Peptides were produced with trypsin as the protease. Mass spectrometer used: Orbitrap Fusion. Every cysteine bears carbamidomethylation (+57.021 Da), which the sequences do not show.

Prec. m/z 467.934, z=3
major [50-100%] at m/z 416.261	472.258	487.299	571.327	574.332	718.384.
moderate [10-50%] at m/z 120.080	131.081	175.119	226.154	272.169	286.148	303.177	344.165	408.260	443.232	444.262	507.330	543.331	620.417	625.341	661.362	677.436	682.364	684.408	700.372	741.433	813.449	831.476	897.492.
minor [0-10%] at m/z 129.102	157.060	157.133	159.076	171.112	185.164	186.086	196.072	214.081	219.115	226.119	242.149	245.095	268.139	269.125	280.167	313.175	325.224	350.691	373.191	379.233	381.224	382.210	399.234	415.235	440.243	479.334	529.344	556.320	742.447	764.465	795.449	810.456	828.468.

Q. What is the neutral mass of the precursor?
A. 1400.780 Da = 3 × (m/z − 1.00728).

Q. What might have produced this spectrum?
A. {"KPM[+15.9949]VVLGSSALQR": "almost certain, 99%"}

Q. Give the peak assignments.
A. 131.081 internal SA-CO | 159.076 internal SA | 171.112 internal LG | 175.119 y1 | 226.154 b2 | 242.149 internal LQ | 245.095 internal PM[+15.9949] | 286.148 y2-NH3 | 303.177 y2 | 344.165 internal PM[+15.9949]V | 350.691 y7-H2O(2+) | 373.191 b3 | 399.234 y3-NH3 | 408.260 b4-CH4SO | 416.261 y3 | 443.232 internal PM[+15.9949]VV | 444.262 a4 | 472.258 b4 | 487.299 y4 | 507.330 b5-CH4SO | 543.331 a5 | 556.320 y5-H2O | 571.327 b5 | 574.332 y5 | 620.417 b6-CH4SO | 661.362 y6 | 677.436 b7-CH4SO | 684.408 b6 | 700.372 y7-H2O | 718.384 y7 | 741.433 b7 | 764.465 b8-CH4SO | 810.456 b8-H2O | 828.468 b8 | 831.476 y8 | 897.492 b9-H2O

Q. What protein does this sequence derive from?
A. NADH-ubiquinone oxidoreductase 75 kDa subunit, mitochondrial (Ndufs1, Q91VD9), residues 471 to 483.

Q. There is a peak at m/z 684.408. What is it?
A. That peak, m/z 684.408, is b6: the first 6 residues (KPMVVL), charge 1+.

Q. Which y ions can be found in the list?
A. y1, y2, y3, y4, y5, y6, y7 and y8.

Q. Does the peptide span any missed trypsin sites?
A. Missed cleavages: none.